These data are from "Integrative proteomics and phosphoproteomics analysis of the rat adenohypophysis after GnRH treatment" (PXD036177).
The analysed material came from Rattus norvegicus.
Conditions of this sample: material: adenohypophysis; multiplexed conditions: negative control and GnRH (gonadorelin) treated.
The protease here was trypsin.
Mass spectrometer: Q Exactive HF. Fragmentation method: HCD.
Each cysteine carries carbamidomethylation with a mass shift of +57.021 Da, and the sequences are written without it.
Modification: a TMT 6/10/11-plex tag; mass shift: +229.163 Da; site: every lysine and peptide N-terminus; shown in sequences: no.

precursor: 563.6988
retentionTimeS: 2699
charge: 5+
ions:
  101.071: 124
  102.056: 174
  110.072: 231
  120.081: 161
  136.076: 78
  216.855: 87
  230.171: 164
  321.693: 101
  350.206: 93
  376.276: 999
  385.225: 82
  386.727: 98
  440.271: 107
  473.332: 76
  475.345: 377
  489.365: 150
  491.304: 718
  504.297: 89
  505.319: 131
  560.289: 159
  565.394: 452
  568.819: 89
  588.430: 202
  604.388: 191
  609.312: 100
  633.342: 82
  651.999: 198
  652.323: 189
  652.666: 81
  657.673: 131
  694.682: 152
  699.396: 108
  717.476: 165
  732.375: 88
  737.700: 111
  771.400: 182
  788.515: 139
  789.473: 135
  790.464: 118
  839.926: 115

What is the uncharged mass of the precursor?
2813.458 Da, from (m/z − 1.00728) × 5.

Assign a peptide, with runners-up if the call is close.
EKYQEEFEHFQQELDK (firm)

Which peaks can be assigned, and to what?
Imm-Q (101.071), Imm-E (102.056), Imm-H (110.072), Imm-F (120.081), Imm-Y (136.076), intact tag (230.171), y1 (376.276), b3 2+ (440.271), y2 (491.304), b4 2+ (504.297), b9 3+ (560.289), b5 2+ (568.819), y3 (604.388), b10 3+ (609.312), b6 2+ (633.342), b11 3+ (651.999), b12 3+ (694.682), b13 3+ (737.700), b8 2+ (771.400), b9 2+ (839.926)

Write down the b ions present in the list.
b3, b4, b5, b6, b8, b9, b10, b11, b12 and b13.

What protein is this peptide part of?
Protein ERGIC-53 (Lman1, Q62902), residues 295 to 310.

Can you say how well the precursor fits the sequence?
From the calculated m/z, 563.6969, an error of +3.4 ppm follows.

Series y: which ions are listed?
y1, y2 and y3.